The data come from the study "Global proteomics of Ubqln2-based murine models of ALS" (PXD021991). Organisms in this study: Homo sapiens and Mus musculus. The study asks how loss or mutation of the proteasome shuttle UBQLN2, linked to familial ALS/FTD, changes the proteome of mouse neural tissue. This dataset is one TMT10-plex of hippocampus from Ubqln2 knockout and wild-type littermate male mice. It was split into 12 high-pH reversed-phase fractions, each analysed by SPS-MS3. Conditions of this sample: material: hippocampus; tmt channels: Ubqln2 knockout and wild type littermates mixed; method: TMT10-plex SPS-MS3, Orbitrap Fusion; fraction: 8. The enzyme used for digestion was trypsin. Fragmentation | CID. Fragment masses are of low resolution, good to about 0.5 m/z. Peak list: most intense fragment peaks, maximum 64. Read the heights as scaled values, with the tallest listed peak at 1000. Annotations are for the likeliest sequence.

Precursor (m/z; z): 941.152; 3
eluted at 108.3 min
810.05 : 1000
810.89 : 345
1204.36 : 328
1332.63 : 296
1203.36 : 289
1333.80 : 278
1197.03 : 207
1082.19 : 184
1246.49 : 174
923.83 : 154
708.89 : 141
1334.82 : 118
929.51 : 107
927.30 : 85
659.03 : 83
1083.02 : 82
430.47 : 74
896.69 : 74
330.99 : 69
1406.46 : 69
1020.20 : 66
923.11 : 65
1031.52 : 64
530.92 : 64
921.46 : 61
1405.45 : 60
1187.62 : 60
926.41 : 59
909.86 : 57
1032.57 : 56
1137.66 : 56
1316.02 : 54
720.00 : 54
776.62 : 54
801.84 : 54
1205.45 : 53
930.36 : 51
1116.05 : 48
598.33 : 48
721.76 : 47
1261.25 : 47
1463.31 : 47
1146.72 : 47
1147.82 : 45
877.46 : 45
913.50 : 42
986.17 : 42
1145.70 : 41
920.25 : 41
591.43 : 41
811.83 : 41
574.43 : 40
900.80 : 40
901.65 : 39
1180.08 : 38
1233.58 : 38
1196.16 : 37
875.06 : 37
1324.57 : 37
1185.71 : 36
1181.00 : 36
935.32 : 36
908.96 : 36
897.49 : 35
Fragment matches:
1405.45,y10
810.05,y12^2 +GR
1082.19,y17^2
1197.03,y19^2 +TQ
1246.49,y20^2 +V
330.99,b1 +[+229.1629]-T
659.03,b4 +VTQ
1031.52,b7 +PFQ
1203.36,b9 +GD
708.89,b11^2 +GR
929.51,b15^2
1116.05,b18^2 +LME
1180.08,b19^2 +Q
Call: [+229.1629]-TVTQPFQGDGRPC[+57.0215]PSLMEQSK[+229.1629], probability 99%
PTMs: a TMT 6/10/11-plex tag on the N-terminus, carbamidomethylation on C13 and a TMT 6/10/11-plex tag on K21; Elemental formula: C115[13C]8H199N31[15N]2O38S2; Calculated mass: 2820.4304 Da; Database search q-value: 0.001; Protein match: Thrombospondin type-1 domain-containing protein 7A (Thsd7a, Q69ZU6); Residues: 1301-1321; Taxon: Mus musculus; Neutral mass: 2820.434 Da